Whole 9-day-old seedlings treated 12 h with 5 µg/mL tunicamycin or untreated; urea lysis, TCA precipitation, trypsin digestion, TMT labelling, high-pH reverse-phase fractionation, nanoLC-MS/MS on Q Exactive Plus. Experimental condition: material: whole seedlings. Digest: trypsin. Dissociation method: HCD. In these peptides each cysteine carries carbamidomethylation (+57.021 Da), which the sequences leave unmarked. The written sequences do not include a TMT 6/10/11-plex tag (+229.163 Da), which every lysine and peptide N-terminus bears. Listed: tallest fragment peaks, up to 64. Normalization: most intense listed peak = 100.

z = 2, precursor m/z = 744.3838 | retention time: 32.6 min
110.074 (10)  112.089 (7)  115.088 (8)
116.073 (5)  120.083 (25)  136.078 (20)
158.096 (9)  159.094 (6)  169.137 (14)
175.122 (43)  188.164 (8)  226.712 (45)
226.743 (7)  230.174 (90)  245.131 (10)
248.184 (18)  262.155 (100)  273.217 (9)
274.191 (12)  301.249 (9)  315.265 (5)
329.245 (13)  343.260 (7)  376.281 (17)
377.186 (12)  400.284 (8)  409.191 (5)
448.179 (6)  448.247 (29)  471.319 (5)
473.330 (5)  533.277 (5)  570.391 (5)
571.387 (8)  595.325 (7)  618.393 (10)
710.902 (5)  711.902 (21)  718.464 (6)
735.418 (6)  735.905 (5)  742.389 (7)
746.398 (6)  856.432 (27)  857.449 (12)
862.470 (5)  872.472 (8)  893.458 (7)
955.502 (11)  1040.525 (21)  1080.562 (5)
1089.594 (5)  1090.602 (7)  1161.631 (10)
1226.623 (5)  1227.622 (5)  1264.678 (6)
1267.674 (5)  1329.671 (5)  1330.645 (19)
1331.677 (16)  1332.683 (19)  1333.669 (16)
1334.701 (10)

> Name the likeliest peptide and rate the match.
W(+31.99)FFNVVGDSR, probable

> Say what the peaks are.
175.122  y1
262.155  y2
377.186  y3
533.277  y5
746.398  y7
893.458  y8
1040.525  y9
448.247  b1
742.389  b3
856.432  b4
955.502  b5
1226.623  b8
158.096  y1-NH3
245.131  y2-NH3
409.191  internal FFN
112.089  Imm-R-NH3
120.083  Imm-F
159.094  Imm-W
230.174  intact tag
857.449  b4 iso1
1227.622  b8 iso1

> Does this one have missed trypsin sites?
No missed sites.